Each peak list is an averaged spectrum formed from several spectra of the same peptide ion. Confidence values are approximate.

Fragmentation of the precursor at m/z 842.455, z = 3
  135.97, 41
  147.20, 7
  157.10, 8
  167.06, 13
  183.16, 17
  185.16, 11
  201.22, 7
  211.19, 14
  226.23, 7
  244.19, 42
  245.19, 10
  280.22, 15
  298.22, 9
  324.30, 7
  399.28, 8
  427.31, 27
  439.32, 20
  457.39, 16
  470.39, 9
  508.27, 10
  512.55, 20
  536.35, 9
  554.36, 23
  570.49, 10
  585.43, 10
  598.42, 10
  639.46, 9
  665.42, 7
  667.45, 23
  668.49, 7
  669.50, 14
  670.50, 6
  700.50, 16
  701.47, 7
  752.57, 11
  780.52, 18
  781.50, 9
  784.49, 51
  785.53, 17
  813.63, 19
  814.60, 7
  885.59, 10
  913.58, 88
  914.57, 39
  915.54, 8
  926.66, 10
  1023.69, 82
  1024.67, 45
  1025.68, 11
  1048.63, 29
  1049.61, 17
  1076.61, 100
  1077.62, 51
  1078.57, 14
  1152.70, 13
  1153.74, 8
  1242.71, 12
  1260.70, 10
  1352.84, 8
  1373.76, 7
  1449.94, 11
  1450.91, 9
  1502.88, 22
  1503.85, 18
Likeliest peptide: IRQSIADEYPSLEPLLDDLLPK 0.99
Modifications: none | Elemental formula: C114H185N27O37 | Share of listed intensity explained: 65%
Assigned peaks: 147.20: y1 | 226.23: y2-H2O | 244.19: y2 | 457.39: b8(2+) or a4 | 470.39: y4 | 512.55: y9(2+) | 570.49: a5 | 585.43: y5 | 598.42: b5 | 669.50: b6 | 670.50: b6 iso1 | 700.50: y6 | 701.47: y6 iso1 | 784.49: b7 | 785.53: b7 iso1 | 813.63: y7 | 814.60: y7 iso1 | 885.59: a8 | 913.58: b8 or b16(2+) | 926.66: y8 | 1023.69: y9 | 1024.67: y9 iso1 | 1048.63: a9 | 1076.61: b9 | 1077.62: b9 iso1 | 1152.70: y10 | 1153.74: y10 iso1 | 1242.71: b11-H2O | 1260.70: b11 | 1352.84: y12 | 1373.76: b12 | 1449.94: y13 | 1450.91: y13 iso1 | 1502.88: b13 | 1503.85: b13 iso1

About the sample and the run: The material is from Zea mays. The experiment used HCD for fragmentation. Fragment masses are of low resolution, good to about 0.5 m/z.